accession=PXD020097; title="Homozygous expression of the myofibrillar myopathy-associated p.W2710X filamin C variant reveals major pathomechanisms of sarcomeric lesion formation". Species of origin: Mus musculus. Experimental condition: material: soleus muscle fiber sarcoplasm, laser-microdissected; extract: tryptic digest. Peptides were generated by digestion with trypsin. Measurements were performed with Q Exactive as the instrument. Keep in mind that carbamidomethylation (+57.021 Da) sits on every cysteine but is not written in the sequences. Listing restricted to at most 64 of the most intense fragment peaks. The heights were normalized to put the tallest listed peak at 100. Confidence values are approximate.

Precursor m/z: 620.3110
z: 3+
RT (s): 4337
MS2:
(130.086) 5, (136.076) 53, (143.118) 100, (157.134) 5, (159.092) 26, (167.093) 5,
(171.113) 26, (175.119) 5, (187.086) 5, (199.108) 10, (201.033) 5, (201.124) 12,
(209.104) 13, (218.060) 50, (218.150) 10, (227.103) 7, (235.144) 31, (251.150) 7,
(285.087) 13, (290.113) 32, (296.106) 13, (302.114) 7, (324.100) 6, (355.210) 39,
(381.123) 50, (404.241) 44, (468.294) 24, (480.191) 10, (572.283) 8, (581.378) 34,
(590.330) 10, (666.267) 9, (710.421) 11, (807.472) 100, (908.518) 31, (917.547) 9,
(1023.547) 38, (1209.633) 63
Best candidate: GIGCYVWDTPEILHAK (0.99)
Modified residues: only the fixed ones; Monoisotopic mass: 1857.9084 Da; Mass error: +1.5 ppm; Cleavages seen: 10 of 15; Protein match: Nebulin (Neb, A0A571BF58); Position in protein: 5577-5592
Identified fragments:
| m/z | ion |
|---|---|
| 807.472 | y7 |
| 143.118 | a2 |
| 1209.633 | y10 |
| 136.076 | imm(Y) |
| 381.123 | GCY internal |
| 218.060 | GC internal |
| 404.241 | y7²⁺ |
| 355.210 | y3 |
| 1023.547 | y9 |
| 581.378 | y5 |
| 908.518 | y8 |
| 171.113 | b2 |
| 159.092 | imm(W) |
| 468.294 | y4 |
| 209.104 | HA internal |
| 296.106 | CY-CO internal |
| 201.124 | y2-NH3 |
| 710.421 | y6 |
| 199.108 | TP internal |
| 590.330 | PEILH internal |
| 480.191 | GCYV internal |
| 218.150 | y2 |
| 251.150 | LH internal |
| 302.114 | WD internal |
| 227.103 | PE internal |
| 324.100 | CY internal |
| 130.086 | y1-NH3 |